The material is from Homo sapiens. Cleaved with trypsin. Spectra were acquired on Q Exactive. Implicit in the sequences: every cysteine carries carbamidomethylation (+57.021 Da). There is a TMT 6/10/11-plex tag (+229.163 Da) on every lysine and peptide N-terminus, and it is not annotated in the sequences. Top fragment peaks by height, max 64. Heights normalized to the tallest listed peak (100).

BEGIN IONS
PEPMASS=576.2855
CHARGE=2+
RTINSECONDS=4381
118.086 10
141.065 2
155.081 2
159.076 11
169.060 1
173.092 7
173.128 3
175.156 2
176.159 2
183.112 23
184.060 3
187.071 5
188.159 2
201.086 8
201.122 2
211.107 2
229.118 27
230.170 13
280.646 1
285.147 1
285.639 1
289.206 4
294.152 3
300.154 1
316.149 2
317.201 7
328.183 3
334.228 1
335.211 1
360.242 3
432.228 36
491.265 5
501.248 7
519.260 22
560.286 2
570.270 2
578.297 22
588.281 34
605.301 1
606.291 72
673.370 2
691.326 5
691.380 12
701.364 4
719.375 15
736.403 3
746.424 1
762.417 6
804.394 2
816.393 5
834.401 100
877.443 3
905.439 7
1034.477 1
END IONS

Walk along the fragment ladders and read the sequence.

Precursor m/z 576.2855, charge 2+, neutral mass 1150.556 Da.

From the N-terminus, the b series, with one proton (1.007) as its origin:
b1 317.201: +316.194 = S with the terminal +229.16
b2 432.228: +115.027 = D
b3 519.260: +87.032 = S
b4 606.291: +87.031 = S
b5 719.375: +113.084 = L/I
b6 834.401: +115.026 = D
b7 905.439: +71.038 = A
b8 1034.477: +129.038 = E
Last b ion to MH+ minus water: 99.08 = V

The spectrum is assigned to SDSSLDAEV, calculated mass 1150.556 Da. Caveat: nothing in these steps tells L from I.

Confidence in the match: 0.99
Peak assignments: 118.086 -> y1, 159.076 -> internal-DA-CO, 173.092 -> internal-AE-CO, 173.128 -> internal-SL-CO, 183.112 -> internal-SL-H2O, 187.071 -> internal-DA, 201.086 -> internal-AE, 201.122 -> internal-SL, 229.118 -> y2-H2O, 230.170 -> cleaved tag, 289.206 -> a1, 300.154 -> y3-H2O, 316.149 -> internal-SLD, 317.201 -> b1, 432.228 -> b2, 491.265 -> a3, 501.248 -> b3-H2O, 519.260 -> b3, 578.297 -> a4, 588.281 -> b4-H2O, 606.291 -> b4, 691.380 -> a5, 701.364 -> b5-H2O, 719.375 -> b5, 816.393 -> b6-H2O, 834.401 -> b6, 877.443 -> a7, 905.439 -> b7, 1034.477 -> b8